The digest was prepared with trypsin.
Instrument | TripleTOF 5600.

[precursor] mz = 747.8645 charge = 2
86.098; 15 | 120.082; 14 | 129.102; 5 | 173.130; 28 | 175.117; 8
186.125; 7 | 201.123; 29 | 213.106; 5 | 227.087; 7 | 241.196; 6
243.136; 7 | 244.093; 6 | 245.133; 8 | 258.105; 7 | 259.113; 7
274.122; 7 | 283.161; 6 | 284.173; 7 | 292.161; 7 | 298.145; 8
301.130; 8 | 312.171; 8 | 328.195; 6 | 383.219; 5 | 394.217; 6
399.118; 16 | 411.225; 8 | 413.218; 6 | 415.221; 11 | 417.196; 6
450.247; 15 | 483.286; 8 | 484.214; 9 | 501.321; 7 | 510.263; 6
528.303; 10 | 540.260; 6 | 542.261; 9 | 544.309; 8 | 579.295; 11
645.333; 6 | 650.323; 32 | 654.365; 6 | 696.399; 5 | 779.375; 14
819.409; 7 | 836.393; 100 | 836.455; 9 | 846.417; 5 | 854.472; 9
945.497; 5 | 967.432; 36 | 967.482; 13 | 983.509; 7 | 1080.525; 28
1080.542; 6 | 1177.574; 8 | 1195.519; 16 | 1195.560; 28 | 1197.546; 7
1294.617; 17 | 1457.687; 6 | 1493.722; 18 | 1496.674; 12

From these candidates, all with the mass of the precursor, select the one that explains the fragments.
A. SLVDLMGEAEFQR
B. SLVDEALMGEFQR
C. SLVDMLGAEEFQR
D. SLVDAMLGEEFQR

Answer: A
Matched ions (b and y): 14 for A, 8 for B, 10 for C and 8 for D.

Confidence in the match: almost certain
Assignments:
86.098 → Imm-L/I
120.082 → Imm-F
173.130 → a2
175.117 → y1
201.123 → b2
245.133 → int. LM
258.105 → int. GEA
415.221 → b4
450.247 → y3
484.214 → y8++
528.303 → b5
579.295 → y4
650.323 → y5
779.375 → y6
836.393 → y7
967.432 → y8
1080.525 → y9
1177.574 → y10-H2O
1195.560 → y10
1294.617 → y11